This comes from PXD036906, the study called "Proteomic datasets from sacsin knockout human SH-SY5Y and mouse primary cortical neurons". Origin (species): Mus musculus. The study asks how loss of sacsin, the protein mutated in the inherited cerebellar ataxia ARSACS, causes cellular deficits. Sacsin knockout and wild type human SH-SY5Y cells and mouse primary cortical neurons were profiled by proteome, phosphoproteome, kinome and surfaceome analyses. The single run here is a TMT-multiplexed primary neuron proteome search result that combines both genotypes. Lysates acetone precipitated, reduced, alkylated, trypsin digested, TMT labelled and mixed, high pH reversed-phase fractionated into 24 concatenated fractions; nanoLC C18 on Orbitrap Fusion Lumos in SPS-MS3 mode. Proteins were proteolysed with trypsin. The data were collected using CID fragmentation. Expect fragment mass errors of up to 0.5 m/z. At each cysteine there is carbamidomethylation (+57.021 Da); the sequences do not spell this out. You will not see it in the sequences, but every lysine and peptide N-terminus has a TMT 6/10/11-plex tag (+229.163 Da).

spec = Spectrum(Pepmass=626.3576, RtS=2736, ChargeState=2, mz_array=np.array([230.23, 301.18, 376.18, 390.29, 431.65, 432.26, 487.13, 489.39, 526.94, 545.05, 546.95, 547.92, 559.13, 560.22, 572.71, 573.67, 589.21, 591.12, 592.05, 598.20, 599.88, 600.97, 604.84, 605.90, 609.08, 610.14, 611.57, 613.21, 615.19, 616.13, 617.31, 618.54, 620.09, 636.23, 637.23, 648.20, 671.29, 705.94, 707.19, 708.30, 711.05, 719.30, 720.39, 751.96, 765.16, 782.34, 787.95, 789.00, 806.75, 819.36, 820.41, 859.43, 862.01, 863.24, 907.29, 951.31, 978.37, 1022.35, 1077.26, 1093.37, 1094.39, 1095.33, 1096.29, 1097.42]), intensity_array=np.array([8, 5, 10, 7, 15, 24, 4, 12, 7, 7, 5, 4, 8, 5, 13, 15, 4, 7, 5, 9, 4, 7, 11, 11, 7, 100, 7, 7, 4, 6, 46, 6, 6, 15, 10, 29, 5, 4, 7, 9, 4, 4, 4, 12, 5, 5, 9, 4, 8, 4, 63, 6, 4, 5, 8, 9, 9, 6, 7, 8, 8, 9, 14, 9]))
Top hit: AMLYAQAVR (99%)
Bond coverage: 6 of 8
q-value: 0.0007
Protein match: SURP and G-patch domain-containing protein 2 (Sugp2, Q8CH09)
Matched peaks: 707.19 y6+; 820.41 y7+; 951.31 y8+; 301.18 b1+; 432.26 b2+; 708.30 b4+; 907.29 b6+; 978.37 b7+; 617.31 precursor-H2O++